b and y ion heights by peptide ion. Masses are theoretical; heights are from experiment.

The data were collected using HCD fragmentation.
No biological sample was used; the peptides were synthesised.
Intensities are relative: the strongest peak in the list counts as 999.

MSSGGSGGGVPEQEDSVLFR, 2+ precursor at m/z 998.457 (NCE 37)
1219.595=999 [y10]
621.372=566 [y5]
175.119=227 [y1]
993.500=163 [y8]
435.271=140 [y3]
736.399=130 [y6]
219.080=129 [b2]
322.187=110 [y2]
1489.728=97 [y14]
1432.707=79 [y13]
865.441=70 [y7]
1318.664=53 [y11]
1375.685=51 [y12]
534.340=48 [y4]
1122.543=43 [y9]
1777.835=43 [y18]
306.112=33 [b3]
678.251=31 [b9]
1690.803=29 [y17]
1633.782=27 [y16]
420.155=27 [b5]
363.133=26 [b4]
610.301=23 [y10++]
1576.760=22 [y15]
507.187=14 [b6]

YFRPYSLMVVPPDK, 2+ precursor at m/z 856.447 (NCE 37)
456.245=999 [y4]
359.193=680 [y3]
147.113=450 [y1]
1058.513=386 [b8]
1157.581=374 [b9]
1256.650=250 [b10]
927.472=233 [b7]
467.240=172 [b3]
262.140=127 [y2]

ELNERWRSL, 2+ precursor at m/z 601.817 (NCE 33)
537.296=999 [y8++]
536.270=729 [b8++]
492.754=618 [b7++]
561.314=533 [y4]
359.211=475 [y5++]
480.754=349 [y7++]
219.134=265 [y2]
642.321=197 [b5]
243.134=194 [b2]
375.235=178 [y3]
132.102=89 [y1]
423.733=88 [y6++]
357.177=65 [b3]
828.400=57 [b6]
486.219=35 [b4]
960.501=23 [y7]
717.415=18 [y5]

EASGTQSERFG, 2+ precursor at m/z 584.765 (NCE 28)
595.283=999 [y5]
723.342=656 [y6]
968.443=610 [y9]
881.411=377 [y8]
379.209=249 [y3]
824.390=247 [y7]
508.251=246 [y4]
201.087=236 [b2]
223.108=121 [y2]
484.725=90 [y9++]
412.698=70 [y7++]
362.175=55 [y6++]
288.119=49 [b3]
520.244=39 [y10++]
946.422=37 [b9]
1039.480=31 [y10]
446.188=28 [b5]
441.209=25 [y8++]
345.140=22 [b4]
574.247=13 [b6]
473.715=12 [b9++]

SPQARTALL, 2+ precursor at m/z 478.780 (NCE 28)
435.264=999 [y8++]
772.468=732 [y7]
712.374=692 [b7]
825.458=559 [b8]
644.409=542 [y6]
356.690=398 [b7++]
132.102=341 [y1]
413.233=321 [b8++]
185.092=243 [b2]
245.186=236 [y2]
573.372=137 [y5]
540.289=88 [b5]
869.520=57 [y8]
386.737=38 [y7++]
384.188=34 [b4]
313.151=24 [b3]
270.648=11 [b5++]
417.271=8 [y4]

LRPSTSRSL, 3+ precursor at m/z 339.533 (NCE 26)
462.267=999 [y4]
452.254=471 [y8++]
270.192=438 [b2]
563.315=334 [y5]
454.277=270 [b4]
650.347=203 [y6]
375.235=124 [y3]
374.203=108 [y7++]
443.249=92 [b8++]
132.102=80 [y1]
219.134=57 [y2]
282.161=51 [y5++]
747.400=46 [y7]
399.733=44 [b7++]
278.166=23 [b5++]
231.637=20 [y4++]

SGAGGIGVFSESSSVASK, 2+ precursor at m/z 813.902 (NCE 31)
1184.579=999 [y12]
1028.490=905 [y10]
881.421=426 [y9]
330.141=314 [b5]
305.182=235 [y3]
443.225=203 [b6]
1127.558=188 [y11]
665.346=174 [y7]
794.389=134 [y8]
1297.663=134 [y13]
599.315=121 [b8]
234.145=119 [y2]
147.113=116 [y1]
491.282=103 [y5]
216.098=100 [b3]
578.314=85 [y6]
500.246=79 [b7]
404.250=75 [y4]
145.061=69 [b2]
1354.685=63 [y14]
1411.706=52 [y15]
273.119=51 [b4]

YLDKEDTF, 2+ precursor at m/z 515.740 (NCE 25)
754.325=999 [y6]
166.086=316 [y1]
865.394=288 [b7]
277.155=255 [b2]
867.409=252 [y7]
764.346=93 [b6]
433.201=61 [b7++]
267.134=56 [y2]
639.298=55 [y5]
392.182=32 [b3]
649.319=19 [b5]
434.208=13 [y7++]
511.203=9 [y4]
520.277=9 [b4]
382.677=7 [b6++]
382.161=3 [y3]

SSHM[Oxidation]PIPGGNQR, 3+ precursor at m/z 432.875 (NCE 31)
628.316=999 [y6]
459.166=295 [b4]
531.263=214 [y5]
314.662=157 [y6++]
312.130=124 [b3]
556.218=60 [b5]
230.086=50 [b4++]
474.242=45 [y4]
175.119=43 [y1]
278.613=33 [b5++]
669.302=23 [b6]
175.071=16 [b2]
417.220=12 [y3]
605.293=11 [y11++]

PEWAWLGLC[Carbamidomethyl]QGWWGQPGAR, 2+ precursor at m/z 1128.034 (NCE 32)
1472.685=999 [y13]
400.230=578 [y4]
1585.769=486 [y14]
484.219=476 [b4]
1302.580=408 [y11]
227.103=392 [b2]
413.182=378 [b3]
585.310=242 [y6]
670.298=233 [b5]
1014.490=224 [y9]
1771.849=223 [y15]
771.390=188 [y7]
1415.664=185 [y12]
783.382=156 [b6]
1142.549=146 [y10]
957.469=113 [y8]
1842.886=95 [y16]
175.119=44 [y1]
840.404=37 [b7]
528.289=35 [y5]

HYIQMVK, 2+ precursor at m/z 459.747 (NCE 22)
781.428=999 [y6]
618.364=777 [y5]
673.313=668 [b5]
301.130=602 [b2]
772.381=562 [b6]
147.113=541 [y1]
542.272=311 [b4]
246.181=161 [y2]
271.640=94 [b4++]
505.280=90 [y4]
414.214=89 [b3]
377.222=76 [y3]
386.694=36 [b6++]
337.160=29 [b5++]

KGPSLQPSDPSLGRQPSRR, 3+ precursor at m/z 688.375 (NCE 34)
577.331=999 [y10++]
175.119=440 [y1]
726.887=285 [y13++]
910.463=270 [b9]
968.011=81 [y18++]
611.351=75 [b6]
790.916=57 [y14++]
890.974=55 [y16++]
945.003=54 [b18++]
847.458=27 [y15++]
939.501=27 [y17++]
678.361=21 [y12++]
643.363=20 [y5]
242.150=18 [b5++]
186.124=17 [b2]
515.305=15 [y4]
634.845=14 [y11++]
1153.655=13 [y10]
331.220=10 [y2]

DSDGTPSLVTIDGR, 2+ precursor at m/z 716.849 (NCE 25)
957.536=999 [y9]
479.272=210 [y9++]
476.162=206 [b5]
561.299=147 [y5]
660.367=84 [y6]
232.140=52 [y2]
347.167=51 [y3]
860.484=42 [y8]
375.115=42 [b4]
1115.605=38 [y11]
318.093=36 [b3]
773.452=36 [y7]
203.066=33 [b2]
1058.584=33 [y10]
460.251=25 [y4]
529.796=21 [y10++]
872.400=20 [b9]
1230.632=15 [y12]
773.331=12 [b8]
973.447=6 [b10]
1086.531=5 [b11]
660.247=5 [b7]
573.215=5 [b6]
175.119=3 [y1]